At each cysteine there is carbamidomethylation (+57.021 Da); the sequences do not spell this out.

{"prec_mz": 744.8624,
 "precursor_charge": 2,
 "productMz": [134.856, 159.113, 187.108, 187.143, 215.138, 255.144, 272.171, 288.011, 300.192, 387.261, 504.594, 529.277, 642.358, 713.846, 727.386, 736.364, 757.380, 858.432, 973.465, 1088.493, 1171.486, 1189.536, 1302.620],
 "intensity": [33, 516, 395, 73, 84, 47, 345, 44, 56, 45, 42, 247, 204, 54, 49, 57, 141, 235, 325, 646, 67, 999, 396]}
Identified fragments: 159.113 (a2); 187.108 (b2); 187.143 (int(LT-CO)); 215.138 (int(LT)); 255.144 (y2-NH3); 272.171 (y2); 300.192 (b3); 529.277 (y4); 642.358 (y5); 757.380 (y6); 858.432 (y7); 973.465 (y8); 1189.536 (y10); 1302.620 (y11)
Rank 1: SVLTDDTDIQEPR 99%
Modified residues: none
Molecular formula: C61H101N17O26
Matched intensity: 80%
Bond coverage: 8 of 12
Protein match: Interaptin-like (LOC113497557, A0A7E5VX85)
Residues: 66-78
Measured neutral mass: 1487.710 Da
Order taken from the database: S1-V2, T4-D5, Q10-E11, P12-R13

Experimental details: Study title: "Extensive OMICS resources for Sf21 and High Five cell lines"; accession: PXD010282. Organisms in this study: Spodoptera frugiperda and Trichoplusia ni. Sample details: strain: High Five; material: cells; extract: tryptic peptides, high pH reversed-phase prefractionated; method: MaxQuant Andromeda peak list, HCD FTMS. Digestion: trypsin. Where isotope peaks gave a fragment's charge, it was converted to its singly charged m/z.